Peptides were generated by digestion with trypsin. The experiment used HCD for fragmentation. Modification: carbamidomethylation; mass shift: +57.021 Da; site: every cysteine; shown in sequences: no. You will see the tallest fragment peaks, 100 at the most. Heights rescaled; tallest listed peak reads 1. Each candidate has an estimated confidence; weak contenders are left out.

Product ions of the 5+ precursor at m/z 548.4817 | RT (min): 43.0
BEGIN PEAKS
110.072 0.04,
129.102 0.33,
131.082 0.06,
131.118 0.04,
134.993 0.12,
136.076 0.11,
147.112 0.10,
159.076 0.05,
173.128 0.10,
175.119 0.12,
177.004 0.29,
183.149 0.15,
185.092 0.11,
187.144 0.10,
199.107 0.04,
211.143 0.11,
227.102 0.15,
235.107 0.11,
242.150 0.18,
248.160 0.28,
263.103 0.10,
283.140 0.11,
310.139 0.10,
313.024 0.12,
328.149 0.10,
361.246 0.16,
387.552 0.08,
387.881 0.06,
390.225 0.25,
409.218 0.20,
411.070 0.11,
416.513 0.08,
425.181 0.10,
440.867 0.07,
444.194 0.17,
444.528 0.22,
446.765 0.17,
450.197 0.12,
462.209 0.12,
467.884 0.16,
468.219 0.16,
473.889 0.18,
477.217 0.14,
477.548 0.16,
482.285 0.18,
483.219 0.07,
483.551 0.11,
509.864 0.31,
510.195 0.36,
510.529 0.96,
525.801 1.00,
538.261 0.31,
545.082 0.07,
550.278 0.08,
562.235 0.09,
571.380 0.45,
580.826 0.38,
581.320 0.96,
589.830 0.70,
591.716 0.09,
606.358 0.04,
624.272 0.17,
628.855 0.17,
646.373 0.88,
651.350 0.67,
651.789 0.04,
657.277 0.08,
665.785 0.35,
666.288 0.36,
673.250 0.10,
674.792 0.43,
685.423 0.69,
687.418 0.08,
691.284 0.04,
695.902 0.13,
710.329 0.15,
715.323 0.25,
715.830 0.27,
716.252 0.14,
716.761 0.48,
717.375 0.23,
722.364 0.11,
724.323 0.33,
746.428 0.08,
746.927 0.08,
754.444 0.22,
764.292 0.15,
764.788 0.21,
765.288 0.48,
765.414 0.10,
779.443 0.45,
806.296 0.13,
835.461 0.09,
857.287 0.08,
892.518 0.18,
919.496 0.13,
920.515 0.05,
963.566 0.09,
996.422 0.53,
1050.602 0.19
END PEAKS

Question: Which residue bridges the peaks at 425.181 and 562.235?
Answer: Gap of 137.054 observed, consistent with residue mass 137.059 for histidine (H).

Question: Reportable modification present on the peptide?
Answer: No modification to report.

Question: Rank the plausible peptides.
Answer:
#1 ASHEHEDKSPETVLQSAIKLEYAR (confidence 99%)

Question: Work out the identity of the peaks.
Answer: imm. H 110.072, a2 131.082, imm. Y 136.076, b2 159.076, y1 175.119, internal SP 185.092, internal PE-CO 199.107, internal PE 227.102, internal YA 235.107, internal LQ 242.150, internal PET-H2O 310.139, internal PET 328.149, y6++ 390.225, y3 409.218, b11+++ 416.513, b4 425.181, y7++ 446.765, b12+++ 450.197, y8++ 482.285, b13+++ 483.219, b13+++ iso1 483.551, y9++ 525.801, y4 538.261, prec-NH3^5 545.082, b5 562.235, y10-H2O++ 580.826, y10-NH3++ 581.320, y10++ 589.830, b11++ 624.272, y11++ 646.373, y5 651.350, b12-H2O++ 665.785, b12-NH3++ 666.288, b12++ 674.792, b6 691.284, y12++ 695.902, b13-H2O++ 715.323, b13-H2O++ iso1 715.830, b13++ 724.323, y13++ 746.428, y13++ iso1 746.927, y6 779.443, b7 806.296, y7 892.518, y8 963.566, y9 1050.602

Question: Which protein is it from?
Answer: Ubiquitin carboxyl-terminal hydrolase 25 (USP25, Q9UHP3), residues 764 to 787.

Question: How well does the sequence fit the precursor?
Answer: The expected m/z is 548.4807, making the error +1.8 ppm.